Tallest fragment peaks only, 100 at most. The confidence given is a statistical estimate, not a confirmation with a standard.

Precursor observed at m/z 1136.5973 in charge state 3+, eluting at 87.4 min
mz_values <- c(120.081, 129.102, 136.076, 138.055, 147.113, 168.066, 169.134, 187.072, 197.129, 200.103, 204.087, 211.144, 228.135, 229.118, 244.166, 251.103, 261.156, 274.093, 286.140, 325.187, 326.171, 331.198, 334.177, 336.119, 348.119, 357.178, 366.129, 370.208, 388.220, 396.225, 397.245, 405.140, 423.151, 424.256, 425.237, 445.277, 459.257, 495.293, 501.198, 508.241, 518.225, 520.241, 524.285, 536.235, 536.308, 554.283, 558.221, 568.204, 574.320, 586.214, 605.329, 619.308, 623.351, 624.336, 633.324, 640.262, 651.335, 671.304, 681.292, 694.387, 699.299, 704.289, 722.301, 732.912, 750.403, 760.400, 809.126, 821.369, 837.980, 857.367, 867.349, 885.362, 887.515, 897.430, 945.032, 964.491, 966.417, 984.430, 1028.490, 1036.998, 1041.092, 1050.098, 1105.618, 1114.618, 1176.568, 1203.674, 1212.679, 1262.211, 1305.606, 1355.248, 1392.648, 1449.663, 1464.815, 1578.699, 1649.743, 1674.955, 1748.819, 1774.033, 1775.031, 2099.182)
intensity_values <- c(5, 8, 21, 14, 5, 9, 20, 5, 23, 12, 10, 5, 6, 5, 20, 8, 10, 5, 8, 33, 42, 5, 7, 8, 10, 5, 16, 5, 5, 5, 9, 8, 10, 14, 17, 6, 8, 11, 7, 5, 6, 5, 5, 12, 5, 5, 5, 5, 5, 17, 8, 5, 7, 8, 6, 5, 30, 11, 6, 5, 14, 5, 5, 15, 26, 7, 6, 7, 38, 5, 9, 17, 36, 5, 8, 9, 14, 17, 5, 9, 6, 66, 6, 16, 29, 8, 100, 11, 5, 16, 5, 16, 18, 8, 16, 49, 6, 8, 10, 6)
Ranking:
#1 YSDYGIGEVPVEPLDVPLPSTIRPASPVAGSPK: 98%
Elemental formula: C155H243N37O49
Monoisotopic mass: 3406.7660 Da
Matched intensity: 70%
Cleavages seen: 17 of 32
Protein match: Bifunctional coenzyme A synthase (COASY, Q13057)
Position in protein: 153-185
Precursor neutral mass: 3406.770 Da
Matched peaks: 129.102 [y1-18]; 136.076 [imm. Y]; 147.113 [y1]; 169.134 [int. VP-28]; 187.072 [int. GE]; 197.129 [int. VP]; 211.144 [int. PL]; 228.135 [int. GIG]; 229.118 [int. EV]; 244.166 [y2]; 251.103 [b2]; 286.140 [int. GEV]; 325.187 [int. PVAG]; 326.171 [int. EVP]; 331.198 [y3]; 334.177 [int. YGI]; 336.119 [int. DYG]; 348.119 [b3-18]; 357.178 [int. GIGE]; 366.129 [b3]; 370.208 [y4-18]; 388.220 [y4]; 423.151 [int. SDYG]; 425.237 [int. EVPV]; 459.257 [y5]; 536.308 [int. PVEPL]; 558.221 [a5]; 568.204 [b5-18]; 586.214 [b5]; 651.335 [int. PVEPLD]; 671.304 [a6]; 681.292 [b6-18]; 699.299 [b6]; 732.912 [y15(2+)]; 837.980 [y17(2+)]; 857.367 [a8]; 867.349 [b8-18]; 885.362 [b8]; 887.515 [y18(2+)]; 945.032 [y19(2+)]; 966.417 [b9-18]; 984.430 [b9]; 1041.092 [y21-18(2+)]; 1050.098 [y21(2+)]; 1105.618 [y22-18(2+)]; 1114.618 [y22(2+)]; 1203.674 [y24-18(2+)]; 1212.679 [y24(2+)]; 1262.211 [y25(2+)]; 1355.248 [y27(2+)]; 1464.815 [y15]; 1674.955 [y17]; 1774.033 [y18]; 1775.031 [y18+i]; 2099.182 [y21]

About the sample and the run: In terms of species, the sample is from Homo sapiens. Sample details: material: kidney tissue; method: LC-MS/MS, Q Exactive HF. The fragments were produced by HCD.